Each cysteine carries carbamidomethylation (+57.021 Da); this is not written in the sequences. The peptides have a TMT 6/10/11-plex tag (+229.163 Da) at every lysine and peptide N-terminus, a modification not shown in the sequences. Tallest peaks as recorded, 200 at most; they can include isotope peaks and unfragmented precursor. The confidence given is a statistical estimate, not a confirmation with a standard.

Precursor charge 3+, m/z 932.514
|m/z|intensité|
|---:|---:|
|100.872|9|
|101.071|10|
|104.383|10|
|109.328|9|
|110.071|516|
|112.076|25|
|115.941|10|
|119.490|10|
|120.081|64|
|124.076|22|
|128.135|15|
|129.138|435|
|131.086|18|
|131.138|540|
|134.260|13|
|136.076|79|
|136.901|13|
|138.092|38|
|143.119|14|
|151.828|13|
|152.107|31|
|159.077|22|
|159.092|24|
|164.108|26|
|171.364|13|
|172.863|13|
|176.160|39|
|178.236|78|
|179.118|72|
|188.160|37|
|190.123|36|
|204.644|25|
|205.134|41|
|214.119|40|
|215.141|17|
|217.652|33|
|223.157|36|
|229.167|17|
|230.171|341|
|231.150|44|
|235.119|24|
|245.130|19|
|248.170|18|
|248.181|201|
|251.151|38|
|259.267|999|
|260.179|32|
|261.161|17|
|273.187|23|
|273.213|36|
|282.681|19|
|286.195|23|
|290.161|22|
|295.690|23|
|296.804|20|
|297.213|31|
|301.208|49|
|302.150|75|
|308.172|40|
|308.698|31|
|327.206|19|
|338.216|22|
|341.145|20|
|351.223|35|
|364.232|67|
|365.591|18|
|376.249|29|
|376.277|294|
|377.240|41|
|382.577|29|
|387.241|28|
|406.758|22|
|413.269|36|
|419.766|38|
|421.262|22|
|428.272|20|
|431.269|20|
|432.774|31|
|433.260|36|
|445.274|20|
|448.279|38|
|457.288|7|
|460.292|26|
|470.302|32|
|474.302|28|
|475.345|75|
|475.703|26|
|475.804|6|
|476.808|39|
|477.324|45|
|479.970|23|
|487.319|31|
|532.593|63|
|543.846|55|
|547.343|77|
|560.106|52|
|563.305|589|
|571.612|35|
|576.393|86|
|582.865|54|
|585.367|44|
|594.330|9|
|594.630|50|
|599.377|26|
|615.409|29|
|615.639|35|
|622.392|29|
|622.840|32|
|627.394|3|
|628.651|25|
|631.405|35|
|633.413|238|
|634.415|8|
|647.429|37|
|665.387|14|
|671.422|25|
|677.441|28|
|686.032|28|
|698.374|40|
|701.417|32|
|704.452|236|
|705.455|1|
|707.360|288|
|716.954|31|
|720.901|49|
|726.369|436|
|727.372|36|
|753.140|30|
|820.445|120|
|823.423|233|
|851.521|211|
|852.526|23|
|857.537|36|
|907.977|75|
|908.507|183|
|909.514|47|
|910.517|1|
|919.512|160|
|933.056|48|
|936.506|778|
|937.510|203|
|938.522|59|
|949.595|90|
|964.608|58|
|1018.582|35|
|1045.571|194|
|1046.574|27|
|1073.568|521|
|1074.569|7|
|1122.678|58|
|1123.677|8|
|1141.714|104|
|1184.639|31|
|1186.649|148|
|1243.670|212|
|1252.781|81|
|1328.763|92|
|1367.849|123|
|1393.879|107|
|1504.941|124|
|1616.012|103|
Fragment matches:
* 376.277 = y1
* 475.345 = y2
* 576.393 = y3
* 633.413 = y4
* 704.452 = y5
* 851.521 = y6
* 964.608 = y7
* 1122.678 = y9
* 301.208 = b1
* 448.279 = b2
* 563.305 = b3
* 726.369 = b4
* 823.423 = b5
* 936.506 = b6
* 1073.568 = b7
* 1186.649 = b8
* 1243.670 = b9
* 615.409 = y4-H2O
* 308.698 = y4-NH3²⁺
* 273.213 = a1
* 698.374 = a4
* 908.507 = a6
* 1045.571 = a7
* 159.077 = int(GT)
* 215.141 = int(IT)
* 223.157 = int(LH-CO)
* 251.151 = int(LH)
* 261.161 = int(LF)
* 308.172 = int(HLG)
* 110.071 = immonium H
* 120.081 = immonium F
* 136.076 = immonium Y
* 230.171 = cleaved tag
* 128.135 = tag reporter
* 129.138 = tag reporter
* 131.138 = tag reporter
* 634.415 = y4+i
* 705.455 = y5+i
* 727.372 = b4+i
* 852.526 = y6+i
* 909.514 = a6+i
* 910.517 = a6+2i
* 937.510 = b6+i
* 1046.574 = a7+i
* 1074.569 = b7+i
* 1123.677 = y9+i
Proposed peptides:
- AFDYPLHLGITESGTLFAGTVK (prob. 0.99)
Modified residues: only the fixed ones | Formula: C125[13C]8H205N27[15N]2O36 | Calculated mass: 2794.5311 Da | Matched intensity: 56% | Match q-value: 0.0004 | Source protein: 4-hydroxy-3-methylbut-2-en-1-yl diphosphate synthase (flavodoxin) (ispG, P54482) | Position in protein: 198-219 | Order not shown by the fragments: I10-S13, G14-T15
Likely co-fragmented peptide: FQSDIVVGDAQPFGIPSAYGGPHCGFFAVTK/4 at m/z 932.73, with y2 477.324, y4 647.429, b4 707.360, b5 820.445, b6 919.512, b7 1018.582

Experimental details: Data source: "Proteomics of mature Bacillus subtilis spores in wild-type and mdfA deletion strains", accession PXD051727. The material is from Bacillus subtilis PY79. The sample: strain: PY79; material: mature spores; extract: high pH reversed-phase peptide fraction; fraction: 7. Cleaved with trypsin. Data were collected on Orbitrap Fusion.